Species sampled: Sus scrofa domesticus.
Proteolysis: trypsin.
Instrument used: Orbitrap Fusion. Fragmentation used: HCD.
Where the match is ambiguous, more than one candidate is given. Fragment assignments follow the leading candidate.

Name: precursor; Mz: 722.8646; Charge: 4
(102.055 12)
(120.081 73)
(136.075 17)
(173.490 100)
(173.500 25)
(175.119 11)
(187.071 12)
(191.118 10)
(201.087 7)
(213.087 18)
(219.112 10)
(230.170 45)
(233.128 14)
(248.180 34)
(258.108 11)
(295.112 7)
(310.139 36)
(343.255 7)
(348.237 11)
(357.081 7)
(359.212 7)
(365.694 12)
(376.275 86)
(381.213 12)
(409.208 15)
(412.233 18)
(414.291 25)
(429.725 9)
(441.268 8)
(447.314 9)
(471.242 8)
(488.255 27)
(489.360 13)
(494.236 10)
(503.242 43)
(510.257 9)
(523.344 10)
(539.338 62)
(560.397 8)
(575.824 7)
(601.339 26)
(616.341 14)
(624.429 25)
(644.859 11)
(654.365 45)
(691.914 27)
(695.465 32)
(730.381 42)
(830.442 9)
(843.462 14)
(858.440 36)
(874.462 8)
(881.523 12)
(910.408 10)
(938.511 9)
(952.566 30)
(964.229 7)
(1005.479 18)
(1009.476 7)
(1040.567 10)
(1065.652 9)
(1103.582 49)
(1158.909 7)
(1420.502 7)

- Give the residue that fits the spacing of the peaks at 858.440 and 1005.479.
  For a gap of 147.039, the match is methionine (M) with oxidation, with residue mass 147.035.

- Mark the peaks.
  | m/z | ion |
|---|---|
| 376.275 | y1 |
| 120.081 | imm(F) |
| 539.338 | y2 |
| 654.365 | y3 |
| 230.170 | cleaved tag |
| 730.381 | b4 |
| 310.139 | internal PPD |
| 858.440 | b5 |
| 488.255 | b2 |
| 601.339 | b3 |
| 1005.479 | b6 |
| 136.075 | imm(Y) |
| 409.208 | internal PPDV |
| 102.055 | imm(E) |
| 938.511 | y6 |
| 830.442 | a5 |
| 510.257 | internal PPDVT |
| 359.212 | b1 |

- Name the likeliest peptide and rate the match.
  {"[+229.1629]-EEIEQM[+15.9949]FAAFPPDVTGNLDYK[+229.1629]": 0.99}